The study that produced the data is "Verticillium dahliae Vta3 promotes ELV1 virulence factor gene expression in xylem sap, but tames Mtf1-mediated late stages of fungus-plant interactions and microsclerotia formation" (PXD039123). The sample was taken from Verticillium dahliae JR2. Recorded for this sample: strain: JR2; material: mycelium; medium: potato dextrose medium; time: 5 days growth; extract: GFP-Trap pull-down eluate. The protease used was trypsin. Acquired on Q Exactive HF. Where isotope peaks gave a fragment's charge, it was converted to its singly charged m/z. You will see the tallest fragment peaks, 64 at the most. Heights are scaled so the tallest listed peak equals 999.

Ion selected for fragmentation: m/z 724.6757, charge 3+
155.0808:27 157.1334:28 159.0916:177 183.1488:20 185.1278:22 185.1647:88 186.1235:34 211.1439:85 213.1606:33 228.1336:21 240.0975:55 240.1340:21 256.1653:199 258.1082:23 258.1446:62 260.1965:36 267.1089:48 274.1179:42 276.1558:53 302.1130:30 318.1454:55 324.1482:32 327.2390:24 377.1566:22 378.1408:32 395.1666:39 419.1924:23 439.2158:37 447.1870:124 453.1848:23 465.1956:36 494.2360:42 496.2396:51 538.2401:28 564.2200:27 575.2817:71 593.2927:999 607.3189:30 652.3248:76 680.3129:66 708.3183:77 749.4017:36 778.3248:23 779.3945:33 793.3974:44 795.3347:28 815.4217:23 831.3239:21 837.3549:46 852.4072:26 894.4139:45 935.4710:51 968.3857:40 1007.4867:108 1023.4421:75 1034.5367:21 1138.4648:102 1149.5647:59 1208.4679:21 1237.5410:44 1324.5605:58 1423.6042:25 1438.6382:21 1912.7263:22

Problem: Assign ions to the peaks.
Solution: 593.29 y5, 256.17 b3, 159.09 imm. W, 447.19 int. PGYE, 1138.46 y9, 185.16 int. LV-CO, 708.32 y6, 1023.44 y8, 575.28 b10²⁺, 258.14 y2-H2O, 1149.56 b10, 318.15 int. PGY, 240.10 int. QE-H2O, 276.16 y2, 935.47 b8, 496.24 y4, 267.11 int. EH, 837.35 y7, 1237.54 y10, 274.12 int. DW-CO, 494.24 int. VQEH, 395.17 int. QEH, 439.22 y3, 749.40 b7, 213.16 int. LV, 302.11 int. DW, 538.24 int. HWVD, 157.13 int. AL-CO, 155.08 int. PG, 1423.60 y11, 258.11 int. QE, 453.18 int. EHW, 377.16 int. QEH-H2O, 185.13 int. AL, 228.13 int. VQ, 1034.54 b9

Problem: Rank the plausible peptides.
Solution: AALVQEHWVDWEDPGYEK
How sure: very high, 99%